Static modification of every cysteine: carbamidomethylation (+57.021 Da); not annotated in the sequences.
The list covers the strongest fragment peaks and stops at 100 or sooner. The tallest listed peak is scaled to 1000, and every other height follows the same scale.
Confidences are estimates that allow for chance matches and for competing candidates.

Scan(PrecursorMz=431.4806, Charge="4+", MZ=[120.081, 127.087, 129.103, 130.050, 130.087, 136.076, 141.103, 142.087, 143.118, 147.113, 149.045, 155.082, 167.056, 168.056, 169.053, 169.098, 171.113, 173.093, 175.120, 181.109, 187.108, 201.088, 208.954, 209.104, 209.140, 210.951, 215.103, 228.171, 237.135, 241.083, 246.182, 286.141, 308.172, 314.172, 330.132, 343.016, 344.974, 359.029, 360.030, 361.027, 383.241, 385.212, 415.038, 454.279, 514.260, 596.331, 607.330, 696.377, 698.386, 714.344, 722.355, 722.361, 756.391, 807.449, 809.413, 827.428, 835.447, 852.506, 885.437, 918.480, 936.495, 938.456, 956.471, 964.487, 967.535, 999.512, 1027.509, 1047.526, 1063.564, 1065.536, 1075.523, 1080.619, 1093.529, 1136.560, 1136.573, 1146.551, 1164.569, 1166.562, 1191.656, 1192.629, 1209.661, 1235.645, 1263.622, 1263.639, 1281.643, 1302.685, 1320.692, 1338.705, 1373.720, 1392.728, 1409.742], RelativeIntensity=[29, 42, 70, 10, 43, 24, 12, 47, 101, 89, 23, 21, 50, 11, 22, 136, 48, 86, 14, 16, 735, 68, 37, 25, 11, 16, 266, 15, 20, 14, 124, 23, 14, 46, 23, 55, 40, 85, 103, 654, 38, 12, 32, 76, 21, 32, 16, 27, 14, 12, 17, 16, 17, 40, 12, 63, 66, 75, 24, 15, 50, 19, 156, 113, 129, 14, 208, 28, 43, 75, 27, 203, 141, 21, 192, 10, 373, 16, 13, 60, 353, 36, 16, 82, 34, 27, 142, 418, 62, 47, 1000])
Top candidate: VDVAEELDRLEAHVK, 0.99
Modifications: none | Precursor error: -0.9 ppm | Backbone bonds with an ion: 12 of 14 | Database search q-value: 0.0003 | Neutral mass: 1721.893 Da
Interpreted peaks: 129.103: y1-H2O, 130.087: y1-NH3, 143.118: internal VA-CO, 147.113: y1, 171.113: internal VA, 173.093: internal AE-CO, 181.109: internal AH-CO, 187.108: a2, 201.088: internal AE, 209.104: internal AH, 209.140: internal HV-CO, 215.103: b2, 228.171: y2-H2O, 237.135: internal HV, 246.182: y2, 286.141: internal DVA, 308.172: internal AHV, 314.172: b3, 330.132: internal AEE, 383.241: y3, 385.212: b4, 454.279: y4, 514.260: internal ELDR, 596.331: y10-H2O(2+), 852.506: y7, 967.535: y8, 999.512: a9, 1027.509: b9, 1080.619: y9, 1191.656: y10-H2O, 1192.629: y10-NH3, 1209.661: y10, 1320.692: y11-H2O, 1338.705: y11, 1392.728: y12-NH3, 1409.742: y12

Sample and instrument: The sample originates from Enterobacter cloacae. Conditions of this sample: strain: ATCC 23355; material: cell lysate; extract: streptavidin enrichment of click-labelled proteins. Cleavage enzyme: trypsin. Analysis was carried out on Q Exactive Plus. Processing: isotope clusters collapsed and converted to charge 1; other peaks left as measured.